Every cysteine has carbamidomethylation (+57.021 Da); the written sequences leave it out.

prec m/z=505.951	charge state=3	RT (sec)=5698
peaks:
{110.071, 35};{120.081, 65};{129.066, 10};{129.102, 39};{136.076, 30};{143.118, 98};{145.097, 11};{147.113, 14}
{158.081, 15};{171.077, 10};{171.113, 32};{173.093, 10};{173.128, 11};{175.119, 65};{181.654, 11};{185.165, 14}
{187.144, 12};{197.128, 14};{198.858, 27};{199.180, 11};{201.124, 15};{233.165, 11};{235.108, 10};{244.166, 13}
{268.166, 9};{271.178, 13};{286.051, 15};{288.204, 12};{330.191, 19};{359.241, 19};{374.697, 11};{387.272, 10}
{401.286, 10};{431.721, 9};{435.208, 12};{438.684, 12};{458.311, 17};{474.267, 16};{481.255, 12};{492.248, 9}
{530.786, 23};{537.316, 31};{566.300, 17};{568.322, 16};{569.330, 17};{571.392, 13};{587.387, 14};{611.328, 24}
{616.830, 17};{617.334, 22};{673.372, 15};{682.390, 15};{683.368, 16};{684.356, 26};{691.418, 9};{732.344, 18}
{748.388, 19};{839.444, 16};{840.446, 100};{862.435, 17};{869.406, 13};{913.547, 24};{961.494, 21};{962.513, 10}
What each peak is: 175.12: y1 +R, 288.20: y2 +L, 359.24: y3 +A, 474.27: y4 +D, 611.33: y5 +H, 748.39: y6 +H, 374.70: y6^2, 862.44: y7 +N, 431.72: y7^2, 961.49: y8 +V, 481.26: y8^2, 530.79: y9^2 +V, 566.30: y10^2 +A, 616.83: y11^2 +T, 673.37: y12^2 +L, 171.11: b2 +AV, 271.18: y2-NH3, 143.12: a2, 110.07: imm(H), 617.33: y11^2 13C
Leading candidate: AVLTAVVNHHDALR 0.99
Modified residues: none
Backbone bonds with an ion: 12 of 13
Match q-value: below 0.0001
Organism: Mycobacterium tuberculosis
Order not fixed by the main ion series: A1-V2

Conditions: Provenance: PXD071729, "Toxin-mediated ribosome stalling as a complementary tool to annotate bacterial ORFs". Species sampled: Mycobacterium tuberculosis H37Rv. Proteins were cut into peptides with trypsin. Measurements were performed with Orbitrap Eclipse as the instrument.